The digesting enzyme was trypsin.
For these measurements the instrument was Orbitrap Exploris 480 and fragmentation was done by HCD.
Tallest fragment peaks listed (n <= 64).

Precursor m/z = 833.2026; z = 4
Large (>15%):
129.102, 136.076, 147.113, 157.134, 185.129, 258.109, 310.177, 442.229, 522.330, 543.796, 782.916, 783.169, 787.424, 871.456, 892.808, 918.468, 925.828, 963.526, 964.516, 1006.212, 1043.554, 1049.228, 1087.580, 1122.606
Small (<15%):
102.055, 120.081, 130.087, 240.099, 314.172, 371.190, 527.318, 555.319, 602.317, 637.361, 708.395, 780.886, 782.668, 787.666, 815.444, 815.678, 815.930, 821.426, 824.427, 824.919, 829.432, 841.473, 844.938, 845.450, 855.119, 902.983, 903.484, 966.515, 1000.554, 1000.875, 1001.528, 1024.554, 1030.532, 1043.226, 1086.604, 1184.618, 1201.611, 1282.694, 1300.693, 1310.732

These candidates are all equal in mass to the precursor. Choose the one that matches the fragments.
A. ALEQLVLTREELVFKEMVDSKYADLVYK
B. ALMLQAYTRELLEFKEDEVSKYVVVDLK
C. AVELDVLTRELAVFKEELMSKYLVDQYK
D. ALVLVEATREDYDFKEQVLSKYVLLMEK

Candidate A.

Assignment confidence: 0.99
Peak labels: 102.055: immonium E, 120.081: immonium F, 129.102: y1-H2O, 130.087: y1-NH3, 136.076: immonium Y, 147.113: y1, 157.134: a2, 185.129: b2, 240.099: int EQ-H2O, 258.109: int EQ, 310.177: y2, 314.172: b3, 442.229: b4, 522.330: y4, 527.318: a5, 543.796: y9^2+, 555.319: b5, 637.361: y5, 708.395: y6, 780.886: y13^2+, 815.444: y27^4+, 821.426: y20^3+, 844.938: y14^2+, 855.119: y21^3+, 871.456: y7, 892.808: y22^3+, 918.468: y15^2+, 925.828: y23^3+, 963.526: y24^3+, 1006.212: y25^3+, 1024.554: y17^2+, 1049.228: y26^3+, 1122.606: b19^2+, 1201.611: y10, 1282.694: b11, 1300.693: y11